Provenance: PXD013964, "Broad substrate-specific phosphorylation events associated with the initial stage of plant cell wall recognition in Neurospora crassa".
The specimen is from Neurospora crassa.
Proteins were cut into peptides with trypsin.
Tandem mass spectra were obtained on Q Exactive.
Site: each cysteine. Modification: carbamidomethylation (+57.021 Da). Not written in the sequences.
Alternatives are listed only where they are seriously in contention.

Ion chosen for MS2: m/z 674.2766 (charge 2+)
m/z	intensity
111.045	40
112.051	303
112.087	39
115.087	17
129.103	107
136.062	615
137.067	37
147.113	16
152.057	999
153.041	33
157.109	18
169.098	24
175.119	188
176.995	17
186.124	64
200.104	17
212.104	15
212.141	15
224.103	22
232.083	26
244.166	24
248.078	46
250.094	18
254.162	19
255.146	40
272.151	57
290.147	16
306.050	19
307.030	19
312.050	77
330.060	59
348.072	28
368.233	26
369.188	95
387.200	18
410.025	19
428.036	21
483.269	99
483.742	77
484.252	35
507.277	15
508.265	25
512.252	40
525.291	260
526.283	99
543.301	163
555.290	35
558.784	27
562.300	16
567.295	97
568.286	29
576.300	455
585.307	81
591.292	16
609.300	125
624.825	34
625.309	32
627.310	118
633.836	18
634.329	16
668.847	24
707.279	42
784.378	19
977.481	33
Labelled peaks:
ion	m/z
y_1	175.119
y_2	290.147
y_4	543.301
b_2	186.124
y_1-H2O	157.109
y_4-H2O	525.291
y_4-NH3	526.283
y_7-H3PO4	784.378
b_2-NH3	169.098
b_3-H3PO4	255.146
b_4-H3PO4	368.233
b_7-H3PO4	707.279
imm. R-NH3	112.087
Peptide call: KGS(ph)IGS(ph)DPRDR
Chance of being right: 98%
Other candidates: n/a
PTMs: phosphorylation on S3 and phosphorylation on S6
Formula: C47H84N18O24P2
Monoisotopic mass: 1346.5381 Da
Matched intensity: 19%
Bond coverage: 4 of 10
Protein: Methylenetetrahydrofolate reductase 2 (NCU09545, Q7S2B6)
Location: 353-363
Species: Neurospora crassa
Residues whose order the peaks leave open: K1-G2, S3-D7, P8-R9